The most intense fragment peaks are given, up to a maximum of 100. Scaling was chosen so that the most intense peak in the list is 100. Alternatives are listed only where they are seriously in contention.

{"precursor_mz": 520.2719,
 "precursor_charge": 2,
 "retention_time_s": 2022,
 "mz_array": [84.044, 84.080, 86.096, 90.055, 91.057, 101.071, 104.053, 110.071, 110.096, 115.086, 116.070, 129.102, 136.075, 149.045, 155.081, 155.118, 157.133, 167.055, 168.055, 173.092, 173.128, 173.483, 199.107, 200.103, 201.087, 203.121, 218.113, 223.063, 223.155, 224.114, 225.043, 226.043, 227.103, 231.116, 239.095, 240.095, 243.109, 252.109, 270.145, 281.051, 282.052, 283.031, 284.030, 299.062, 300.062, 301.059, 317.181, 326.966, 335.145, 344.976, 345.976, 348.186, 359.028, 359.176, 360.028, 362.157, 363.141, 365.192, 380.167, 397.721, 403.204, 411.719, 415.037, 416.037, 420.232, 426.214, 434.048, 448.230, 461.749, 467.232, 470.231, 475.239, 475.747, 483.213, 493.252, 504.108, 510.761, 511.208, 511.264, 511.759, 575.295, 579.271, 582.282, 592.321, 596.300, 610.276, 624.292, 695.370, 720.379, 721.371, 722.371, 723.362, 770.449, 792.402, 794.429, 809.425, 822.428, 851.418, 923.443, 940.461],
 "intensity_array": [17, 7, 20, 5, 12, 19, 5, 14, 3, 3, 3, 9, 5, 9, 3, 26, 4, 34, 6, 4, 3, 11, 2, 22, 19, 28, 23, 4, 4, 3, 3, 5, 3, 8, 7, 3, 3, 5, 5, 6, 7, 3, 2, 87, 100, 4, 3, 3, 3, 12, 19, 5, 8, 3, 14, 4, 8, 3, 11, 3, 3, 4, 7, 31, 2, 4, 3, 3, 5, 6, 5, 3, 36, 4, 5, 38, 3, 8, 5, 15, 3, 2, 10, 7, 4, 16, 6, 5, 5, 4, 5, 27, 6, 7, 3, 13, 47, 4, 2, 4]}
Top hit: VMQNHIVQA (99%)
Calculated mass: 1038.5280 Da; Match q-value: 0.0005; Protein: Ubiquitin carboxyl-terminal hydrolase 36 (USP36, Q9P275); Protein positions: 169-177; Neutral mass: 1038.529 Da; Order not fixed by the main ion series: N4-H5
Ions assigned: 84.044 -> Imm-Q-NH3, 86.096 -> Imm-L/I, 90.055 -> y(1), 101.071 -> Imm-Q, 104.053 -> Imm-M, 110.071 -> Imm-H, 200.103 -> y(2)-H2O, 201.087 -> y(2)-NH3, 203.121 -> a(2), 218.113 -> y(2), 231.116 -> b(2), 317.181 -> y(3), 359.176 -> b(3), 365.192 -> internal NHI, 380.167 -> internal QNH, 403.204 -> b(7)-NH3(2+), 411.719 -> b(7)(2+), 467.232 -> b(8)-NH3(2+), 475.747 -> b(8)(2+), 493.252 -> internal QNHI, 511.208 -> internal MQNH, 511.264 -> parent-H2O(2+), 511.759 -> parent-NH3(2+), 582.282 -> a(5), 610.276 -> b(5), 723.362 -> b(6), 792.402 -> y(7)-NH3, 794.429 -> a(7), 809.425 -> y(7), 822.428 -> b(7), 923.443 -> y(8)-NH3, 940.461 -> y(8)

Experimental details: In terms of species, the sample is from Homo sapiens. Conditions of this sample: run type: fraction series; strain: SK-N-MC expressing HLA-A*02:01; material: cells; health: Ewing sarcoma; treatment: interferon gamma; dose: 100 IU/mL; time: 24 h; extract: HLA class I peptides (bb7.2 immunoprecipitation); fraction: 1. There was no protease digestion in this experiment. Instrument: Orbitrap Fusion; fragmentation: HCD.